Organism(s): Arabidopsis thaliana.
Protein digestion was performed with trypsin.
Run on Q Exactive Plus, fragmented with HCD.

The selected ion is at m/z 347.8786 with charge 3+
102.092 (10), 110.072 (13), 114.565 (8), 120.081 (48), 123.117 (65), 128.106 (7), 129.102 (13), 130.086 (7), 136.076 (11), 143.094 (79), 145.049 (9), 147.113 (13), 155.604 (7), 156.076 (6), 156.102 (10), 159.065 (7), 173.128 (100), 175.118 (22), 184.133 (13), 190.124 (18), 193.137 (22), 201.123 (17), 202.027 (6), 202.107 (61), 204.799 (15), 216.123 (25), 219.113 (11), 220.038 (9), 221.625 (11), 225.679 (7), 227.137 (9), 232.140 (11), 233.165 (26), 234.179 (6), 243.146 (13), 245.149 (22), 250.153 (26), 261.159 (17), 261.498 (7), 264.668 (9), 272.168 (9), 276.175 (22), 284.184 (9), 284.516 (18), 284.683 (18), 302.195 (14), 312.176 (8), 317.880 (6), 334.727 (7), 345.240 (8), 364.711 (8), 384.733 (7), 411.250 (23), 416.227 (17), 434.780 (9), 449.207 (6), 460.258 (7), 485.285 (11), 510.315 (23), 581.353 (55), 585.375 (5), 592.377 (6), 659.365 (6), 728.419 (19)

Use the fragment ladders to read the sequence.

Precursor m/z 347.8786, charge 3+, neutral mass 1040.614 Da.

Reading from the C-terminal end, the y series starts at water plus a proton (19.018):
y1 175.118: +156.100 = R
y2 312.176: +137.058 = H
y3 411.250: +99.074 = V
y4 510.315: +99.065 = V
y5 581.353: +71.038 = A
y6 728.419: +147.066 = F
Beyond the last y ion, up to the whole peptide (MH+): 313.20 = a gap, not read here

These singly charged ions give only part of the sequence: (313.20 Da)FAVVHR.

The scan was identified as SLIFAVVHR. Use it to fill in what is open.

313.20 = SLI (calculated 313.200)
Its calculated mass is 1040.613 Da, and the precursor gives 1040.614.

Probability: 99%
Explained peaks: a2 173.128, y5 581.353, Imm-F 120.081, y4 510.315, y3 411.250, y1 175.118, y6 728.419, b2 201.123, Imm-H 110.072, y2 312.176, y6^2+ 364.711